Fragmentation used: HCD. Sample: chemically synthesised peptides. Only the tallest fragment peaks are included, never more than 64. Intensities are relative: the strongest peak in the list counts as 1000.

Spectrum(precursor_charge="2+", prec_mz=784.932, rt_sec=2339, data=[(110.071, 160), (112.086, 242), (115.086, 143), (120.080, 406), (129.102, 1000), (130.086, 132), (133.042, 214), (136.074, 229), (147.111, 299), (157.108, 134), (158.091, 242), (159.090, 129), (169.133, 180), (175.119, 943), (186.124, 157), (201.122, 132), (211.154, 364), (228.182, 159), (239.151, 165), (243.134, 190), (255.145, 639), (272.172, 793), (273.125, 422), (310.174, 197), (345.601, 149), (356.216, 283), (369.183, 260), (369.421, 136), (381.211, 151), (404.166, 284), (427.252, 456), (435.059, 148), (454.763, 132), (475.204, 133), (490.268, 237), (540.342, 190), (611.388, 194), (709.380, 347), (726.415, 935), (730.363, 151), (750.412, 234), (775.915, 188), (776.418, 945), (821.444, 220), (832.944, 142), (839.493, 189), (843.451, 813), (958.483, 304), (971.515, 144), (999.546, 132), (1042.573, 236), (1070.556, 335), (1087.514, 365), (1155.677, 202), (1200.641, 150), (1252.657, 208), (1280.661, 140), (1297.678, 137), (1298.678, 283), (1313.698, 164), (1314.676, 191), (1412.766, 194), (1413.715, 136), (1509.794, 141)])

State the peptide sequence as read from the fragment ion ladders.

Precursor m/z = 784.932, charge = 2+, neutral mass = 1567.849 Da.

Reading from the C-terminal end, the y series starts at water plus a proton (19.018):
y1 175.119: +156.101 = R
y2 272.172: +97.053 = P
y 730.363: +458.191 = residues not identified by this step
y 843.451: +113.088 = L/I
y 958.483: +115.032 = D
y 1087.514: +129.031 = E
y 1313.698: +226.184 = perhaps L/I + L/I
y 1412.766: +99.068 = V
Last y -> MH+ (whole peptide): 156.09 = R

b ions, from the N-terminus, starting at a proton (1.007):
b 611.388: +610.381 = residues not identified by this step
b 726.415: +115.027 = D
b 839.493: +113.078 = L/I
b 1070.556: +231.063 = maybe A + C(+57.02); order not shown
b 1297.678: +227.122 = maybe A + R, or L/I + N, or Q + V; order not shown
Step from the final b ion to the whole peptide (MH+ - H2O): 253.17 = maybe P + R; order not shown

The steps fix RV{226.184}EDL{231.063}{227.122}PR, where a mass stands for residues that they leave open. Read L as L or I.

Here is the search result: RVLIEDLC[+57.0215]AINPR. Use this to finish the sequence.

LI accounts for the 226.184 gap (calc. 226.168).
C[+57.0215]A accounts for the 231.063 gap (calc. 231.068).
IN accounts for the 227.122 gap (calc. 227.127).
The peptide's calculated mass is 1567.850 Da.

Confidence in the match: almost certain
Peak assignments: immonium R-NH3 at 112.086 | immonium C(cam) at 133.042 | y(1)-H2O at 157.108 | y(1)-NH3 at 158.091 | y(1) at 175.119 | a(2) at 228.182 | b(2)-NH3 at 239.151 | int(IE) at 243.134 | y(2)-NH3 at 255.145 | y(2) at 272.172 | int(LIE) at 356.216 | y(3)-NH3 at 369.183 | b(5) at 611.388 | b(6)-NH3 at 709.380 | b(6) at 726.415 | y(6) at 730.363 | parent-H2O++ at 775.915 | parent-NH3++ at 776.418 | b(7) at 839.493 | y(7) at 843.451 | y(8) at 958.483 | b(8) at 999.546 | a(9) at 1042.573 | b(9) at 1070.556 | y(9) at 1087.514 | b(11)-NH3 at 1280.661 | b(11) at 1297.678 | y(11) at 1313.698 | y(12) at 1412.766